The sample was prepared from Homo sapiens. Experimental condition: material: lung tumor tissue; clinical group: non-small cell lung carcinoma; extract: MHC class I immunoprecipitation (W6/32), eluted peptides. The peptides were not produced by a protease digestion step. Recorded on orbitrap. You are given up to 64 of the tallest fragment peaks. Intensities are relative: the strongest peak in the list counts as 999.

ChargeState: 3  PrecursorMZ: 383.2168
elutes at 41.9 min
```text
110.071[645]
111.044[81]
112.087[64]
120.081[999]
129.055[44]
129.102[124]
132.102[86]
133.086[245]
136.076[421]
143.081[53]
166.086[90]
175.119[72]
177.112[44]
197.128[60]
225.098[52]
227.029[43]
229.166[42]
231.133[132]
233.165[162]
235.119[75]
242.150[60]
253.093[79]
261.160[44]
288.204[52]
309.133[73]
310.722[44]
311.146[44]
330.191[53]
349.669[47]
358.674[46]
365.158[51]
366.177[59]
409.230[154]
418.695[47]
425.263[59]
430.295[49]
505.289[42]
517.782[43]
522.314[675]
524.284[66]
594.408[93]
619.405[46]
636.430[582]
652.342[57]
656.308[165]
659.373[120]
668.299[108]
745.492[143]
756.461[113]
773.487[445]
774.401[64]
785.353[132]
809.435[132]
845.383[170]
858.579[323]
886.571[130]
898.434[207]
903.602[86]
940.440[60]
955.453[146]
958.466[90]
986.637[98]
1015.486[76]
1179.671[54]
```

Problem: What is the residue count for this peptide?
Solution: Its length is 9 residues.

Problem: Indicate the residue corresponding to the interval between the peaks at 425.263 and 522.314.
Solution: Taking the difference yields 97.051, in agreement with proline (P), residue mass 97.053.

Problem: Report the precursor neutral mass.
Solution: It comes to 1146.629 Da, via (m/z − 1.00728) × 3.

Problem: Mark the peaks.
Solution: 120.081 = imm F; 522.314 = y4; 110.071 = imm H; 233.165 = a2; 659.373 = y5; 132.102 = y1; 774.401 = y6; 112.087 = imm R-17; 425.263 = y3; 366.177 = internal LDH; 330.191 = y5^2; 288.204 = y2; 261.160 = b2; 517.782 = y8^2; 505.289 = y4-17

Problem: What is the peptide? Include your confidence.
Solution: LFLDHPHRL (secure)

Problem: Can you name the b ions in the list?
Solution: b2.